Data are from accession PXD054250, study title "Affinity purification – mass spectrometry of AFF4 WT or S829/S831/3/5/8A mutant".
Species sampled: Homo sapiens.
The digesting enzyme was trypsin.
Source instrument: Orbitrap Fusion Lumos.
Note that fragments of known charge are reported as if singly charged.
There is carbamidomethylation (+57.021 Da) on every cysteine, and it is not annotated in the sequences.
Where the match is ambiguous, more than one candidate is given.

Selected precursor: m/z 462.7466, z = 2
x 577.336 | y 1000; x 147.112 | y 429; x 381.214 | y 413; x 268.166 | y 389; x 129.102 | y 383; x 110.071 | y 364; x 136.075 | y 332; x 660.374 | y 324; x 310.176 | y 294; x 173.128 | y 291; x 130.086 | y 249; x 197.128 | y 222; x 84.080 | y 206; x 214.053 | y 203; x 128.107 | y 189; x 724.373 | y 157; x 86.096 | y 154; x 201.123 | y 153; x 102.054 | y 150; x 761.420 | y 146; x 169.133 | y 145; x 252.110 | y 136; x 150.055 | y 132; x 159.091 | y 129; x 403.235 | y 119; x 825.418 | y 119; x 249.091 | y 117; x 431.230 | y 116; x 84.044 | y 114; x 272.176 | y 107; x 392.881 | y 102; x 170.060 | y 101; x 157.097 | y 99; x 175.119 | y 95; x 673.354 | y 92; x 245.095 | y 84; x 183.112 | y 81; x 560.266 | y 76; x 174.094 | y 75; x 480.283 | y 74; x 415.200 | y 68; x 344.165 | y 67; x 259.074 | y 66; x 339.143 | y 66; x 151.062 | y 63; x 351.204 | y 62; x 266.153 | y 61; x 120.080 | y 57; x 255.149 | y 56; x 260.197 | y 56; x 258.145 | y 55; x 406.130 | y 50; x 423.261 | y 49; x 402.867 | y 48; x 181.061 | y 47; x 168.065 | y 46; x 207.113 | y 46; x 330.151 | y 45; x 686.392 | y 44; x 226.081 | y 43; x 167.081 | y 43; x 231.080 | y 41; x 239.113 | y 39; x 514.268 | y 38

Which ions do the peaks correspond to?
ion	m/z
y1	147.11
y2	310.18
y3	381.21
y4	480.28
y5	577.34
y6	724.37
y7	825.42
b2	201.12
y1-H2O	129.10
y1-NH3	130.09
y6-CH4SO	660.37
y7-CH4SO	761.42
b2-H2O	183.11
b3-H2O	330.15
a2	173.13
internal PVA	268.17
internal M[Oxidation]PV	344.17
internal M[Oxidation]PVA	415.20
internal PVAY	431.23
imm K-NH3	84.08
imm Y	136.08

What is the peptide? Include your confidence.
VTM[Oxidation]PVAYK [0.99]

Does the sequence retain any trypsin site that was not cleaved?
No missed cleavages.